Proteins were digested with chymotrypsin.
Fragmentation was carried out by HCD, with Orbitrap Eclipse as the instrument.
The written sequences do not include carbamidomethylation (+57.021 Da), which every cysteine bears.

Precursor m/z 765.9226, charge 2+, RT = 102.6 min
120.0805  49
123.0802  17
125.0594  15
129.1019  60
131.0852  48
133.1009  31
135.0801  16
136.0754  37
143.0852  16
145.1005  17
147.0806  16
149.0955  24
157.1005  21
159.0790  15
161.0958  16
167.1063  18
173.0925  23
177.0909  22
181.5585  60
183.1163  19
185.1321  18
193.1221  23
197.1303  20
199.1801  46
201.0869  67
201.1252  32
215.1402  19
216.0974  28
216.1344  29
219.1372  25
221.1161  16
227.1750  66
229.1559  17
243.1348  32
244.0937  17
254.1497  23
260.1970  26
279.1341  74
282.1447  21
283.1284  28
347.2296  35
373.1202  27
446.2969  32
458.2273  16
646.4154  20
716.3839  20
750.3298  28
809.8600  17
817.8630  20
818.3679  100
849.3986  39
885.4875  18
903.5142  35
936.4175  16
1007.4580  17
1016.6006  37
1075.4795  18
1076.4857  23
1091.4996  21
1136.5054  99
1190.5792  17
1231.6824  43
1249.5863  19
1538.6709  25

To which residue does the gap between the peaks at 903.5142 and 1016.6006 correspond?
The step is 113.0864; leucine or isoleucine (L/I) has residue mass 113.0841 and matches it.

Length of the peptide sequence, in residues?
Number of residues: 14.

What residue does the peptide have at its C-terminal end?
L/I = leucine or isoleucine.

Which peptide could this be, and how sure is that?
EAVSQLEQSIVSKL (99%)

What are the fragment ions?
260.1970 -> y2 | 347.2296 -> y3 | 446.2969 -> y4 | 646.4154 -> y6 | 903.5142 -> y8 | 1016.6006 -> y9 | 1231.6824 -> y11 | 201.0869 -> b2 | 282.1447 -> b3-H2O | 173.0925 -> a2

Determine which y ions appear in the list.
y2, y3, y4, y6, y8, y9 and y11.

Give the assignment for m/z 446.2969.
The signal at m/z 446.2969 is annotated y4: the last 4 residues (VSKL), charge 1+.

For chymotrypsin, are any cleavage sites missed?
It contains 1, located after L6.